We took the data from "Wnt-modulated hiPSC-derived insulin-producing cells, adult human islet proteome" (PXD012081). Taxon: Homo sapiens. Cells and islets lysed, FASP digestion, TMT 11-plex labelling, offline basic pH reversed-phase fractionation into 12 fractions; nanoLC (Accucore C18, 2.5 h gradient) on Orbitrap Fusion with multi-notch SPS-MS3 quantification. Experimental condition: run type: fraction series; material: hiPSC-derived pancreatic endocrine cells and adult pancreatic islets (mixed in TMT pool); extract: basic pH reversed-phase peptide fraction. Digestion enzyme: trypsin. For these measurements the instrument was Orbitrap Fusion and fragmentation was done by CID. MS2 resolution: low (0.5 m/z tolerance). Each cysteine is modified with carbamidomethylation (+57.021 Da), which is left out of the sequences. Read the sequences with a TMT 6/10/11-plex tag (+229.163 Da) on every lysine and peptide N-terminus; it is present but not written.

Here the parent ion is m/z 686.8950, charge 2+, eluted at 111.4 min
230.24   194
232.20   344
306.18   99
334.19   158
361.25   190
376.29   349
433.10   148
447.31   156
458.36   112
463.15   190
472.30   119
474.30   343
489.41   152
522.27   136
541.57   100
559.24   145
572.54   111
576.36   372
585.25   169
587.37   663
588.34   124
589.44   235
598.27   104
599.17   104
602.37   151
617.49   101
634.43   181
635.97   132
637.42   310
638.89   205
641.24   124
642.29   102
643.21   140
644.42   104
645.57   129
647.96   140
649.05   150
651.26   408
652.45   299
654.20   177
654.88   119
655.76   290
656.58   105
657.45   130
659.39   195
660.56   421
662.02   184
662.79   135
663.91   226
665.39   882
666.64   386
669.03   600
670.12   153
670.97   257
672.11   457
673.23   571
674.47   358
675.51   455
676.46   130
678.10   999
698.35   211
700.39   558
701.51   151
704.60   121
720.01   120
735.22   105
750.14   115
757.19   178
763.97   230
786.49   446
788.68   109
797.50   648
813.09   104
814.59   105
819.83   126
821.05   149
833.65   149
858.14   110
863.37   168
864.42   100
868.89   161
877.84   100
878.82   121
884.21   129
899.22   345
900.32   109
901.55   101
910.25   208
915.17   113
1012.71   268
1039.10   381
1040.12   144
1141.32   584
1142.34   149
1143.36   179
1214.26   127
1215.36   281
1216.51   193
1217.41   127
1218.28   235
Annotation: y2 (232.20), y5 (489.41), y6 (576.36), y7 (673.23), y8 (786.49), y9 (899.22), y10 (1012.71), b1 (361.25), b2 (474.30), b3 (587.37), b4 (700.39), b5 (797.50), a3 or y6-NH3 (559.24), p-H2O 2+ (678.10), b3 isotope (588.34), b4 isotope (701.51), y9 isotope (900.32)
First choice: MLLLPSAADGR
Certainty: very high
Also possible: none close
Modifications: only the fixed ones; Monoisotopic mass: 1371.7747 Da; Cleavages seen: 7 of 10; Organism: Homo sapiens; Measured neutral mass: 1371.775 Da; Stretches of unproven order: A7-D9, G10-R11